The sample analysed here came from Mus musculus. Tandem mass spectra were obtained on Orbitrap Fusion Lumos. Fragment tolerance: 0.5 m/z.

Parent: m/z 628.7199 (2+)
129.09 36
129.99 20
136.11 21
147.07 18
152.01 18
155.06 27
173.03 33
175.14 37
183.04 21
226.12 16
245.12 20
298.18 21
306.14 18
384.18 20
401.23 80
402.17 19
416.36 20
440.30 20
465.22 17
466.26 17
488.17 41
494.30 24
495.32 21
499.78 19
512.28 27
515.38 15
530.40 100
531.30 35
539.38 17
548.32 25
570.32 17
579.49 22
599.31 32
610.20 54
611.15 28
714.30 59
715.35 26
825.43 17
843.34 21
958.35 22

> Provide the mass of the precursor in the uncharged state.
Evaluating 2 × (m/z − 1.00728) gives 1255.425 Da.

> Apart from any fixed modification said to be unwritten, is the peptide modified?
Yes, this peptide has phosphorylation on S6.

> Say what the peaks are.
y1 +R 175.14, y3 +PE 401.23, y4 +E 530.40, y3-NH3 384.18, y4-H2O 512.28, y5-H3PO4 599.31, y6-H3PO4 714.30, y7-H3PO4 843.34, y8-H3PO4 958.35, y9-H3PO4(2+) 515.38, b2-H2O 183.04, b3-H2O 298.18, a2 173.03, y3 iso1 402.17, y4 iso1 531.30, y6-H3PO4 iso1 715.35

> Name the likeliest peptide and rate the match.
#1 EADEDS(ph)EPER	99%

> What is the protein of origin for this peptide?
Ubiquitin carboxyl-terminal hydrolase 39 (Usp39, Q3TIX9), residues 76 to 85.

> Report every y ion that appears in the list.
y1, y3 and y4.